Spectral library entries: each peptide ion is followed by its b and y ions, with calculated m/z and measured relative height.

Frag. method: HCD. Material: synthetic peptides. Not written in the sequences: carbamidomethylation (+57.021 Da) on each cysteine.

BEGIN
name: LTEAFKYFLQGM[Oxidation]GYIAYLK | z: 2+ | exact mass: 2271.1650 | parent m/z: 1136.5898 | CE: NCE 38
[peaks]
147.113; 98.6 = y1
215.139; 100.0 = b2
260.197; 87.5 = y2
344.182; 71.2 = b3
415.219; 80.3 = b4
423.260; 68.6 = y3
494.297; 91.8 = y4
562.287; 33.2 = b5
607.381; 28.8 = y5
690.382; 28.8 = b6
827.466; 32.7 = y7
853.445; 54.9 = b7
1000.514; 28.6 = b8
1031.523; 10.7 = y9
1113.598; 13.5 = b9
END

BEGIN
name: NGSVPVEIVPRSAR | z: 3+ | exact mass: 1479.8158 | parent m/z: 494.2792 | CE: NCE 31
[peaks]
172.072; 5.2 = b2
175.119; 2.0 = y1
259.104; 4.5 = b3
293.675; 0.4 = y5++
333.188; 0.6 = y3
343.209; 0.6 = y6++
358.172; 0.3 = b4
399.751; 3.4 = y7++
464.272; 5.6 = y8++
513.806; 5.3 = y9++
562.333; 100.0 = y10++
586.342; 1.4 = y5
611.867; 13.0 = y11++
655.383; 10.2 = y12++
683.894; 7.0 = y13++
685.410; 0.6 = y6
798.494; 0.5 = y7
927.537; 0.9 = y8
1026.605; 0.3 = y9
1123.658; 0.2 = y10
END

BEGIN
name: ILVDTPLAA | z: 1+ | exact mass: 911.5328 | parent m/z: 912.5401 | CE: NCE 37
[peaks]
161.092; 10.7 = y2
227.175; 100.0 = b2
274.176; 13.0 = y3
326.244; 6.9 = b3
371.229; 58.3 = y4
441.271; 10.1 = b4
472.277; 7.2 = y5
542.318; 6.0 = b5
639.371; 3.5 = b6
END

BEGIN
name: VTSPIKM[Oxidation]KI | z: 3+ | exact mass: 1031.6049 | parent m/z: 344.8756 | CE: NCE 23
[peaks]
132.102; 3.2 = y1
201.123; 7.7 = b2
260.197; 1.1 = y2
268.167; 0.3 = y4++
324.709; 1.2 = y5++
373.236; 82.6 = y6++
385.208; 0.2 = b4
407.232; 3.3 = y3
416.752; 56.6 = y7++
451.262; 0.7 = b8++
467.276; 100.0 = y8++
535.327; 7.1 = y4
648.411; 3.9 = y5
745.464; 22.6 = y6
832.496; 0.6 = y7
END

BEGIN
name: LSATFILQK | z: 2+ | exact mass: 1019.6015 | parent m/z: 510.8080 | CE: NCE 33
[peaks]
147.113; 17.6 = y1
201.123; 54.5 = b2
272.160; 2.7 = b3
275.171; 33.6 = y2
324.708; 2.2 = y5++
373.208; 4.2 = b4
375.231; 3.0 = y6++
388.255; 67.5 = y3
501.340; 36.3 = y4
520.277; 18.8 = b5
633.361; 9.0 = b6
648.408; 48.6 = y5
749.456; 55.3 = y6
820.493; 85.0 = y7
907.525; 100.0 = y8
END